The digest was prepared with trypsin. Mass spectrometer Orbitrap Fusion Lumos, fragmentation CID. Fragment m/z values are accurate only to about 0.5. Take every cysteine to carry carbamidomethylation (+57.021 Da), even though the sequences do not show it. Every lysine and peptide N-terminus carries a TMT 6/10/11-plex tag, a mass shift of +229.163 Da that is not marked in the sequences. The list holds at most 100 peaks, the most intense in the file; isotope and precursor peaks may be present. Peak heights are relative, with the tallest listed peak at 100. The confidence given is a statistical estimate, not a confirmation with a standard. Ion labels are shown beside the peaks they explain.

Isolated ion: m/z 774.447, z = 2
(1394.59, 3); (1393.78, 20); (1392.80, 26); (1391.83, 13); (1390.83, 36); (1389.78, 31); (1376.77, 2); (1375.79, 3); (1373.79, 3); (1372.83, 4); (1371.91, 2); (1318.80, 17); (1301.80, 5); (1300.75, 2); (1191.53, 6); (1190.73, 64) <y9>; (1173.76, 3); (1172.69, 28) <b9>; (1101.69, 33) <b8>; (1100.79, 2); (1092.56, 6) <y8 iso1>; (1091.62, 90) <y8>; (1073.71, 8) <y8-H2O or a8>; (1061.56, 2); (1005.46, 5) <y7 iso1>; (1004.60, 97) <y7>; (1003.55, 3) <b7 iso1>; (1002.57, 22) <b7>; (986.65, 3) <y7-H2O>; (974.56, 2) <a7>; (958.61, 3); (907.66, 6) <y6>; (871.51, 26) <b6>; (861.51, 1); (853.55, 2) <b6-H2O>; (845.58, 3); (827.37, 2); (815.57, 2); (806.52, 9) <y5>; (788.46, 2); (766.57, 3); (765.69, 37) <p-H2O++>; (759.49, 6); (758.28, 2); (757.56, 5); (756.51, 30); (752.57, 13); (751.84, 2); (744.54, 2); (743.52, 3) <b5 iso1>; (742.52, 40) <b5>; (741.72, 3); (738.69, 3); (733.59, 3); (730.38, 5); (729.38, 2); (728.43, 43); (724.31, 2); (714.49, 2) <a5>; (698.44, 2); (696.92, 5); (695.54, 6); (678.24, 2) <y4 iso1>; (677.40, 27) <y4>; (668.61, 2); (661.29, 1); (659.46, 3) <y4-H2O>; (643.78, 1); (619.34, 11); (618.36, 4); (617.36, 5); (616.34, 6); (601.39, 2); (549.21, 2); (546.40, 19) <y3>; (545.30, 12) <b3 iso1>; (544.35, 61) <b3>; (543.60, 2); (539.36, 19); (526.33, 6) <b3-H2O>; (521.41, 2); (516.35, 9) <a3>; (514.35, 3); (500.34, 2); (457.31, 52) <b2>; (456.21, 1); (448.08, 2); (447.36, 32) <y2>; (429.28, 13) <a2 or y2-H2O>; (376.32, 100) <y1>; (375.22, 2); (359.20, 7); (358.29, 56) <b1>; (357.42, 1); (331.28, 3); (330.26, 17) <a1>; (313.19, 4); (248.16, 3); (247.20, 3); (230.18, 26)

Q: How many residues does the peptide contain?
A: The peptide has 10 residues.

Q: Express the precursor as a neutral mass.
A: In daltons, 1546.879, from (m/z − 1.00728) × 2.

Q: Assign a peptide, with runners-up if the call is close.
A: QVSPTEMVAK [0.99]